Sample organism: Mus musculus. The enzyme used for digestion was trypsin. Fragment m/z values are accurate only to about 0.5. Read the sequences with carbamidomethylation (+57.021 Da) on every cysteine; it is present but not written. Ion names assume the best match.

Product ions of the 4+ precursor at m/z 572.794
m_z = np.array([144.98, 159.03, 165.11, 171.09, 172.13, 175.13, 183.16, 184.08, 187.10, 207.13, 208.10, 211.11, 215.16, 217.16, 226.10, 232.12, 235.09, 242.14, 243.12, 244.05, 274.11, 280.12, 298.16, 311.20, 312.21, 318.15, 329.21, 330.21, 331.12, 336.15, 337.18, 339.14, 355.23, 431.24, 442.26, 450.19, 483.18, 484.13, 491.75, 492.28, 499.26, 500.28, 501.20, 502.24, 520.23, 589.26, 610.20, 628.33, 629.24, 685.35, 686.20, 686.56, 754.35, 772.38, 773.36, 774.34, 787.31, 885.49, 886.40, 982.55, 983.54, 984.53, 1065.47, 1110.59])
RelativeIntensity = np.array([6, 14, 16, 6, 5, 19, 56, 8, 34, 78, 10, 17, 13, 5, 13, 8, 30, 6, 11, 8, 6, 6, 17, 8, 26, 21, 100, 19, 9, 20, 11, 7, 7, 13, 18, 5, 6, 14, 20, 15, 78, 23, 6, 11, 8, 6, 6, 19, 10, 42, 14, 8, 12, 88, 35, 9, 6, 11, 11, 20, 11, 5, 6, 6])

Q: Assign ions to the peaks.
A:
- 175.13: y1 +R
- 232.12: y2 +G
- 329.21: y3 +P
- 165.11: y3++
- 442.26: y4 +L
- 499.26: y5 +G
- 628.33: y6 +E
- 685.35: y7 +G
- 772.38: y8 +S
- 885.49: y9 +I
- 982.55: y10 +P
- 491.75: y10++
- 1110.59: y12 +GA
- 235.09: b2 +SF
- 336.15: b3 +T
- 520.23: b5 +LA
- 1065.47: b10
- 215.16: y2-NH3
- 311.20: y3-H2O
- 312.21: y3-NH3
- 754.35: y8-H2O
- 217.16: b2-H2O
- 318.15: b3-H2O
- 431.24: b4-H2O
- 502.24: b5-H2O
- 589.26: b6-H2O
- 886.40: b18-H2O++
- 207.13: a2
- 500.28: y5 isotope
- 629.24: y6 isotope
- 686.20: y7 isotope
- 773.36: y8 isotope
- 983.54: y10 isotope

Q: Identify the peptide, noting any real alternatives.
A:
1. SFTLASSENQLGAPISGEGLPGR [99%]

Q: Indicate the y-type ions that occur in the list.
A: y1, y2, y3, y4, y5, y6, y7, y8, y9, y10 and y12.

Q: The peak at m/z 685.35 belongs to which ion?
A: The peak at m/z 685.35 comes from y7, that is, the last 7 residues (GEGLPGR), charge 1+.